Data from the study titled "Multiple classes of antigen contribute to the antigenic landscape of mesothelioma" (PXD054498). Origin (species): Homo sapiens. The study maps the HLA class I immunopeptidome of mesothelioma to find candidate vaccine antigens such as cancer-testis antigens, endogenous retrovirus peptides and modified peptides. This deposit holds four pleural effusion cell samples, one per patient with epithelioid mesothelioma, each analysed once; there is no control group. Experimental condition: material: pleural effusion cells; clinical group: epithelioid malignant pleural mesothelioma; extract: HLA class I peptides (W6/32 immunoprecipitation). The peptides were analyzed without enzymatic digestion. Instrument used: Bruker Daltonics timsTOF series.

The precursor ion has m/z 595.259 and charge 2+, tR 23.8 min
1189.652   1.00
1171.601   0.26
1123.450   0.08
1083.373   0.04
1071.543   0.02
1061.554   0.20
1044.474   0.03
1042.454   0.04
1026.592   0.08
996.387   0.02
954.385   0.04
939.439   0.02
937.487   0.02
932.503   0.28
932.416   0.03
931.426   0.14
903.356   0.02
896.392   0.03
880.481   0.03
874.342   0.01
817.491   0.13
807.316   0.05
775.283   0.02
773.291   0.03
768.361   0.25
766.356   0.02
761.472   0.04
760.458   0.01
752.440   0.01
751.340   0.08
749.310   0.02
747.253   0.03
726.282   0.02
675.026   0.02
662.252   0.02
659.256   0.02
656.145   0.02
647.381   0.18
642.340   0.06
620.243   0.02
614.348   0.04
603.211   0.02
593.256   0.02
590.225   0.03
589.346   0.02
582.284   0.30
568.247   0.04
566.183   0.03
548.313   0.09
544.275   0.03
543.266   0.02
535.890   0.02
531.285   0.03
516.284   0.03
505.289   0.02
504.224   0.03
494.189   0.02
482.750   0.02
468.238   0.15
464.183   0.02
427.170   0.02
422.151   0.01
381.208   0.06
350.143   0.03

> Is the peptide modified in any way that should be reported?
None to report.

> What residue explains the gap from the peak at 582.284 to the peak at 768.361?
The peaks are 186.077 apart, matching tryptophan (W) with residue mass 186.079.

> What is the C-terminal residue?
F, that is, phenylalanine.

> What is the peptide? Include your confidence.
EEYWNSSKF, firm, 99%

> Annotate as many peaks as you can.
- 381.208: y3
- 422.151: b3
- 464.183: int(YWN)
- 468.238: y4
- 582.284: y5
- 590.225: b4-H2O
- 751.340: y6-NH3
- 768.361: y6
- 931.426: y7
- 932.416: y7 M+1
- 1042.454: y8-H2O

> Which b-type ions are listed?
b3.